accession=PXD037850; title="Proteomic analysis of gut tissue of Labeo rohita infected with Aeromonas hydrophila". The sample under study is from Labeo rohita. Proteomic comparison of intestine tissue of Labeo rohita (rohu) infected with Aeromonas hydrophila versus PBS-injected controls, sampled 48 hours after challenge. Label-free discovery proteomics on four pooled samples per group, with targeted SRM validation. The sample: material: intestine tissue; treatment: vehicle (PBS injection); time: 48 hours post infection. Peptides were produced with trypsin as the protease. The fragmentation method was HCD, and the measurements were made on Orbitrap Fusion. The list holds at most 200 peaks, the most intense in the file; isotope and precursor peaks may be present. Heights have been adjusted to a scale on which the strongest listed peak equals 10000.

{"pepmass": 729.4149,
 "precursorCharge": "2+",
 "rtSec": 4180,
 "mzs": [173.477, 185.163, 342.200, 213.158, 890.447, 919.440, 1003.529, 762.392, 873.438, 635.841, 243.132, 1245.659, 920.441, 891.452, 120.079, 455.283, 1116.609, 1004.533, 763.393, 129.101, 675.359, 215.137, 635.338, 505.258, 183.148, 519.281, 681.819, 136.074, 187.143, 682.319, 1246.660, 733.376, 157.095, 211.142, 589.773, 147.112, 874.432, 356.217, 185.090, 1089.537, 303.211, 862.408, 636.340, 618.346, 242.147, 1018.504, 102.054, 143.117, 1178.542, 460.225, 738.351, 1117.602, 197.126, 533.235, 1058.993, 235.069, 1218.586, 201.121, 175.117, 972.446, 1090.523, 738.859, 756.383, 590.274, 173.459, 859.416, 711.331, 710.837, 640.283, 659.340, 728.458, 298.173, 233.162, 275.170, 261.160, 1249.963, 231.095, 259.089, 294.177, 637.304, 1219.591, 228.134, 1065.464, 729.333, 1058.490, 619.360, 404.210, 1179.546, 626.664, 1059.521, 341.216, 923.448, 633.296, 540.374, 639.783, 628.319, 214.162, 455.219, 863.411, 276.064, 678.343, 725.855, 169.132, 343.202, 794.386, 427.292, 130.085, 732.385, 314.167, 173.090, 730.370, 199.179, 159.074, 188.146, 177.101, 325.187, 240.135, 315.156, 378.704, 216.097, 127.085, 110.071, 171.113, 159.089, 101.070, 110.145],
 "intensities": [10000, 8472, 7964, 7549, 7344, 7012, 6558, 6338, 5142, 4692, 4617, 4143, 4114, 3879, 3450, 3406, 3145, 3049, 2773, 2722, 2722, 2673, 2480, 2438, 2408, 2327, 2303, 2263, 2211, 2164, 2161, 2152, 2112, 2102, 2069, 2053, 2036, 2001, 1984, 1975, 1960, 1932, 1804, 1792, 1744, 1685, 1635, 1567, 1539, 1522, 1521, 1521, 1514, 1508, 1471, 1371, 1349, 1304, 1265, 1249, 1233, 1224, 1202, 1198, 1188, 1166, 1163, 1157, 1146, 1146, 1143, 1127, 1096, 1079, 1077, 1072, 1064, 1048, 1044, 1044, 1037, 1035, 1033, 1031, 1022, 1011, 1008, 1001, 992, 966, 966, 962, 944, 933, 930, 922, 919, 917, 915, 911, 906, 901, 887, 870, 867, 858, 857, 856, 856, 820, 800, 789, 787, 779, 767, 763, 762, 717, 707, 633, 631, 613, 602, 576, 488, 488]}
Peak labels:
101.07 Q immonium
102.05 E immonium
129.10 y1-H2O
130.09 y1-NH3
147.11 y1
185.16 a2
201.12 y2-NH3
213.16 b2
214.16 b2 isotope
275.17 y3
342.20 b3
343.20 b3 isotope
356.22 LEL internal
404.21 y4
455.28 b4
505.26 y5
618.35 y6
675.36 y7
762.39 y8
763.39 y8 isotope
890.45 y9
891.45 y9 isotope
1003.53 y10
1004.53 y10 isotope
1116.61 y11
1245.66 y12
1246.66 y12 isotope
Peptide call: VLELIQSGITEGAK (confidence 0.99)
Matched intensity: 36%; Backbone bonds with an ion: 11 of 13; Organism: Labeo rohita